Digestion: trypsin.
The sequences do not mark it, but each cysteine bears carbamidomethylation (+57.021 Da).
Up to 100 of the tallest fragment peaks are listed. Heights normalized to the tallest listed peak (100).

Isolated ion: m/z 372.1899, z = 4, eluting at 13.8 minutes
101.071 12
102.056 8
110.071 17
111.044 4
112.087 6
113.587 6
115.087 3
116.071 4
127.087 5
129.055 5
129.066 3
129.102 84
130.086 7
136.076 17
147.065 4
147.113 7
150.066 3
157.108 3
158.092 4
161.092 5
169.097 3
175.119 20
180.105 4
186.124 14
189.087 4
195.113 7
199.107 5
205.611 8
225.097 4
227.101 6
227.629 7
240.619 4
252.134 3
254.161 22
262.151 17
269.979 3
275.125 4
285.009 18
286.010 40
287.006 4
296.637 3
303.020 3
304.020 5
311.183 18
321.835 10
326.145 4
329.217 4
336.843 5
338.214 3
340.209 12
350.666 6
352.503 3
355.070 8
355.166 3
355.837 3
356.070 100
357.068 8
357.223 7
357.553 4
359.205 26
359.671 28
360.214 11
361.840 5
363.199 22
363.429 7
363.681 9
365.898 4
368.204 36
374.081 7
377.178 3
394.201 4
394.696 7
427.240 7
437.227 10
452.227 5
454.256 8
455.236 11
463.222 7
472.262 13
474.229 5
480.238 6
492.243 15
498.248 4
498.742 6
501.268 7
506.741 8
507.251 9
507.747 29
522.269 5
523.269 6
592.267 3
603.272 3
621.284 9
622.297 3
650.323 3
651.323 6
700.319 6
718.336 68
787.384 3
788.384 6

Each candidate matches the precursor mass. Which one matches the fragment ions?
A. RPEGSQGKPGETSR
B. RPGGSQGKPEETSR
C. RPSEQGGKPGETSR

Selected: B, RPGGSQGKPEETSR. Matches (b and y ions) = 5 for A, 12 for B and 5 for C.

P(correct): 99%
Annotated peaks:
718.336,y6
368.204,b4
507.747,y9-NH3^2
359.671,y6^2
363.199,y3
254.161,b2
175.119,y1
311.183,b3
262.151,y2
492.243,y4
340.209,a4
101.071,immonium Q
455.236,b5
437.227,b5-H2O
621.284,y5
507.251,y9-H2O^2
102.056,immonium E
427.240,a5
350.666,y6-H2O^2
700.319,y6-H2O
112.087,immonium R-NH3
452.227,y8^2
474.229,y4-H2O
158.092,y1-NH3
157.108,y1-H2O
603.272,y5-H2O
Likely interfering peptide: TSHHQYPSR (3+, m/z 371.51): b2 189.087, b3 326.145, y3 359.205, y4 522.269, y5 650.323, y6 787.384